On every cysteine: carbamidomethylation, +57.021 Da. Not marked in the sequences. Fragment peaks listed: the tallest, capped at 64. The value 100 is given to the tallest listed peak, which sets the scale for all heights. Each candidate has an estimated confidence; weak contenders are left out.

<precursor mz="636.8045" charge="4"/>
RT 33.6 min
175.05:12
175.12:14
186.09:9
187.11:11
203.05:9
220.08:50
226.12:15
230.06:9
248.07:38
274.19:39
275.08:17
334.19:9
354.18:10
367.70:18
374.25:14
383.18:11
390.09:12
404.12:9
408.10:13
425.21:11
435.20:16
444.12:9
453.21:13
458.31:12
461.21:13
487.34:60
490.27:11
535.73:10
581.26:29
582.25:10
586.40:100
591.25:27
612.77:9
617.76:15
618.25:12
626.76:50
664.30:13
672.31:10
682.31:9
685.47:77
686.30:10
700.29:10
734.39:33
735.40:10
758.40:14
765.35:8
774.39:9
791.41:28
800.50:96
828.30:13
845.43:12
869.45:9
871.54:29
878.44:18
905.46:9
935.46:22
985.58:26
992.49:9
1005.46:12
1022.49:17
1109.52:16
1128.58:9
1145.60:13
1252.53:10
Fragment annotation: [(374.25, "y3 +RAK"), (487.34, "y4 +I"), (586.40, "y5 +V"), (685.47, "y6 +V"), (800.50, "y7 +D"), (871.54, "y8 +A"), (985.58, "y9 +N"), (1145.60, "y10 +C"), (248.07, "b2 +CS"), (408.10, "b3 +C"), (591.25, "b10 2+"), (1252.53, "b11 +A"), (626.76, "b11 2+"), (700.29, "b12 2+ +F"), (1128.58, "y10-NH3"), (230.06, "b2-H2O"), (390.09, "b3-H2O"), (617.76, "b11-H2O 2+"), (618.25, "b11-NH3 2+"), (220.08, "a2"), (186.09, "int. NA"), (226.12, "int. PQ"), (275.08, "int. CN"), (334.19, "int. PVH"), (354.18, "int. PQQ"), (425.21, "int. PQQA")]
Top candidate: CSCSPVHPQQAFCNADVVIRAK (99%)
Elemental formula: C106H170N34O33S3; Precursor error: +2.2 ppm; Matched intensity: 58%; Bonds covered: 12 of 21; Organism: Homo sapiens; Observed mass: 2543.189 Da

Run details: The sample material stems from Homo sapiens. The sample: strain: primary adipose-derived stem cells; medium: StemPro E8 serum- and albumin-free medium; time: 24 h preconditioning; method: nanoUPLC C18 reversed phase, Q Exactive Plus, positive mode, label-free. Method used for fragmentation: HCD.